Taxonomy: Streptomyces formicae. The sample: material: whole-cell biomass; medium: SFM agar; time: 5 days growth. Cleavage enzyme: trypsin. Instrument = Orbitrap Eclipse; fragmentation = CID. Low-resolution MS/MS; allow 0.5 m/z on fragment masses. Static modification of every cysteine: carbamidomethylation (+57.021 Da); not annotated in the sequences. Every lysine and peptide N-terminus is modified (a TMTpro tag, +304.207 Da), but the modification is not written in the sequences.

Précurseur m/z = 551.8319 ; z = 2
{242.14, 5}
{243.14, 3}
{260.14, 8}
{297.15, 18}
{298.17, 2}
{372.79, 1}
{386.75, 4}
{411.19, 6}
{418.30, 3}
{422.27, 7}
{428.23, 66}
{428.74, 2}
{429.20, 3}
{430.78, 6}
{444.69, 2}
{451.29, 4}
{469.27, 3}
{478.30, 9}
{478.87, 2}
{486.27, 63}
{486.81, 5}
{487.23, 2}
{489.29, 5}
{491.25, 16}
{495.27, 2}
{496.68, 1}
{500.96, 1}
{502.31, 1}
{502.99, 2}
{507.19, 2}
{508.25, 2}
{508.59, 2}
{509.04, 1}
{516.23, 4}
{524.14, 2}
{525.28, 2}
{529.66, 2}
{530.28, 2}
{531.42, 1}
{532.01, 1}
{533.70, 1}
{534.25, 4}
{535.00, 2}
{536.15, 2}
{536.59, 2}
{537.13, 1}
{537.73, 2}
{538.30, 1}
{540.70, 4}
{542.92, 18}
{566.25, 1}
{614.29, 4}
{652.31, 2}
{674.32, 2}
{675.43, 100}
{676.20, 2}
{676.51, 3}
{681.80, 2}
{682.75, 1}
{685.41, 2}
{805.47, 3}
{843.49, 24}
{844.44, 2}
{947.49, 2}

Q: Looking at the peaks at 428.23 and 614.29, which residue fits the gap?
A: With a residue mass of 186.08, tryptophan (W) matches the gap of 186.06.

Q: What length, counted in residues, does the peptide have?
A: 7 residues long.

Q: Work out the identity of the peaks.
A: y2 +QL at 260.14; y4 +PA at 428.23; y5 +W at 614.29; b1 +I at 418.30; b2 +A at 489.29; b3 +W at 675.43; b5 +PA at 843.49; y2-H2O at 242.14; y4-NH3 at 411.19; parent-H2O^2+ at 542.92; b5 iso1 at 844.44

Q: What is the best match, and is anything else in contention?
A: IAWPAQL - fairly high, 95%

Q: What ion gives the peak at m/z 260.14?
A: That peak, m/z 260.14, is y2: the last 2 residues (QL), charge 1+.

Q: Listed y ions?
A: y2, y4 and y5.